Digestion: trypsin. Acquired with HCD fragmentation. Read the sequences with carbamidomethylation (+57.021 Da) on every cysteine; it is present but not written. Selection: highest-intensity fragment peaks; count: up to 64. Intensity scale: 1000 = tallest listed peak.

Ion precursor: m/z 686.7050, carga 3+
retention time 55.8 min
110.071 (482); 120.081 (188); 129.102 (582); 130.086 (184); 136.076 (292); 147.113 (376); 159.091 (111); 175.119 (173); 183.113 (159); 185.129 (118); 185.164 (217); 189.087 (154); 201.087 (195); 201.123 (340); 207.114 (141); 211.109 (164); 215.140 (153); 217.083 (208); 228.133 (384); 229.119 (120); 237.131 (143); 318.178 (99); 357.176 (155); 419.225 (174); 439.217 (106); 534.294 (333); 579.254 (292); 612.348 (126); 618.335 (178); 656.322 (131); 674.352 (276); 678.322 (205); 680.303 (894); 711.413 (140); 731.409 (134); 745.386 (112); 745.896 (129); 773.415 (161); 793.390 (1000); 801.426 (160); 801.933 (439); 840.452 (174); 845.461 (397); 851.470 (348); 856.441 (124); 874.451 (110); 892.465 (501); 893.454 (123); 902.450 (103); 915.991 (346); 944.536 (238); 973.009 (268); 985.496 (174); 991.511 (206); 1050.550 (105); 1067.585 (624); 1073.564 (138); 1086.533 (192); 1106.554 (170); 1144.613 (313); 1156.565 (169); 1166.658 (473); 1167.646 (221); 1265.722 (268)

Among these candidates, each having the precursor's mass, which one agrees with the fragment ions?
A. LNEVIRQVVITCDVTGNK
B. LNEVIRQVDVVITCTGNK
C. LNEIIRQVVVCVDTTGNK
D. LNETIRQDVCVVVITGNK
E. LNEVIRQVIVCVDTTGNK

It is B, LNEVIRQVDVVITCTGNK. The number of matched b and y ions is 11 for A, 20 for B, 8 for C, 8 for D and 11 for E.

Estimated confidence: confident
Peak labels: 793.390 y7; 680.303 y6; 1067.585 b9; 129.102 y1-H2O; 892.465 y8; 1166.658 b10; 801.933 y14++; 228.133 b2; 147.113 y1; 851.470 y15++; 915.991 y16++; 201.123 int(EV-CO); 534.294 b9++; 579.254 y5; 973.009 y17++; 1265.722 b11; 991.511 y9; 130.086 y1-NH3; 419.225 y4; 1106.554 y10; 211.109 b2-NH3; 357.176 b3; 215.140 int(IT); 229.119 int(EV); 745.386 y13++; 874.451 y8-H2O; 439.217 b4-NH3; 1050.550 b9-NH3; 318.178 y3